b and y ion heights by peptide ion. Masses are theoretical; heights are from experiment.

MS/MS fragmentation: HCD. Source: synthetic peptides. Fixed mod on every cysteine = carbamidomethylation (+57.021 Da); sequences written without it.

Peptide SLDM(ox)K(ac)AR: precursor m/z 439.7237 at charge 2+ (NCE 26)
<175.12, 12> <y1>;<201.12, 39> <b2>;<246.16, 12> <y2>;<316.15, 10> <b3>;<317.15, 2> <b5 2+>;<339.67, 27> <y5 2+>;<396.21, 15> <y6 2+>;<416.26, 17> <y3>;<463.19, 2> <b4>;<563.30, 18> <y4>
<633.29, 1> <b5>;<678.32, 100> <y5>

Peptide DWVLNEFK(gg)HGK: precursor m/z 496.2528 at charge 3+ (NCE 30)
<147.11, 6> <y1>;<204.13, 12> <y2>;<302.11, 64> <b2>;<341.19, 15> <y3>;<365.70, 3> <y5 2+>;<401.18, 5> <b3>;<430.22, 6> <y6 2+>;<487.25, 51> <y7 2+>;<543.79, 84> <y8 2+>;<583.33, 13> <y4>
<593.32, 100> <y9 2+>;<730.40, 19> <y5>;<859.44, 17> <y6>;<973.48, 32> <y7>;<1086.57, 3> <y8>

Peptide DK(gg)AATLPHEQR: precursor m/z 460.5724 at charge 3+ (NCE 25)
<175.12, 2> <y1>;<285.14, 2> <y4 2+>;<301.15, 3> <b5 2+>;<303.18, 7> <y2>;<333.67, 39> <y5 2+>;<358.17, 13> <b2>;<390.21, 8> <y6 2+>;<429.21, 7> <b3>;<432.22, 9> <y3>;<440.74, 11> <y7 2+>
<474.75, 1> <b8 2+>;<476.25, 33> <y8 2+>;<500.25, 2> <b4>;<511.77, 100> <y9 2+>;<539.27, 1> <b9 2+>;<569.28, 11> <y4>;<601.29, 5> <b5>;<632.84, 4> <y10 2+>;<666.33, 50> <y5>;<714.38, 5> <b6>
<779.42, 3> <y6>;<880.46, 3> <y7>;<951.50, 1> <y8>

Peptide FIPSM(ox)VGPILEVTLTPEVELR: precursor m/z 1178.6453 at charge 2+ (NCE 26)
<175.12, 2> <y1>;<261.16, 2> <b2>;<288.20, 1> <y2>;<417.25, 2> <y3>;<516.31, 1> <y4>;<592.28, 2> <b5>;<691.35, 7> <b6>;<742.41, 20> <y6>;<748.37, 4> <b7>;<843.46, 12> <y7>
<956.54, 5> <y8>;<958.51, 3> <b9>;<1048.57, 100> <y19 2+>;<1057.59, 8> <y9>;<1071.59, 3> <b10>;<1156.66, 5> <y10>;<1200.63, 1> <b11>;<1285.70, 6> <y11>;<1299.70, 2> <b12>;<1398.78, 6> <y12>
<1513.83, 1> <b14>;<1608.92, 5> <y14>;<1614.88, 1> <b15>;<1665.94, 6> <y15>;<1765.01, 1> <y16>

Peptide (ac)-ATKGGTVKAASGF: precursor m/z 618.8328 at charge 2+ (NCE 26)
<166.09, 21> <y1>;<215.10, 7> <b2>;<223.11, 24> <y2>;<310.14, 22> <y3>;<340.19, 3> <y7 2+>;<343.20, 5> <b3>;<381.18, 9> <y4>;<400.22, 11> <b4>;<428.75, 8> <b9 2+>;<452.21, 8> <y5>
<457.24, 5> <b5>;<464.27, 11> <b10 2+>;<507.78, 13> <b11 2+>;<511.79, 36> <y11 2+>;<536.29, 12> <b12 2+>;<558.29, 4> <b6>;<562.31, 33> <y12 2+>;<580.31, 23> <y6>;<657.36, 13> <b7>;<679.38, 7> <y7>
<780.43, 8> <y8>;<785.45, 11> <b8>;<837.45, 16> <y9>;<856.49, 8> <b9>;<894.47, 100> <y10>;<927.53, 23> <b10>;<1014.56, 6> <b11>;<1022.56, 10> <y11>

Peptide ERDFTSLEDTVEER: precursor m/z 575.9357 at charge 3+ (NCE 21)
<175.12, 5> <y1>;<266.64, 5> <y4 2+>;<286.15, 2> <b2>;<304.16, 16> <y2>;<317.16, 11> <y5 2+>;<325.15, 3> <b5 2+>;<368.67, 4> <b6 2+>;<374.68, 11> <y6 2+>;<425.21, 21> <b7 2+>;<433.20, 81> <y3>
<439.20, 17> <y7 2+>;<489.73, 43> <b8 2+>;<495.74, 16> <y8 2+>;<532.27, 62> <y4>;<539.26, 6> <y9 2+>;<547.24, 25> <b9 2+>;<548.25, 7> <b4>;<589.78, 4> <y10 2+>;<597.77, 53> <b10 2+>;<633.32, 41> <y5>
<647.30, 7> <b11 2+>;<649.29, 16> <b5>;<711.82, 2> <b12 2+>;<736.33, 53> <b6>;<748.35, 100> <y6>;<776.34, 2> <b13 2+>;<849.41, 47> <b7>;<877.39, 60> <y7>;<978.45, 15> <b8>;<990.47, 4> <y8>
<1077.51, 3> <y9>;<1093.48, 9> <b9>;<1194.53, 4> <b10>

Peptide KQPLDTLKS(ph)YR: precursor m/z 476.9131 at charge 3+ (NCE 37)
<175.12, 67> <y1>;<257.16, 22> <b2>;<317.14, 4> <y4 2+>;<338.18, 100> <y2>;<354.21, 7> <b3>;<467.30, 7> <b4>;<505.18, 7> <y3>;<582.32, 11> <b5>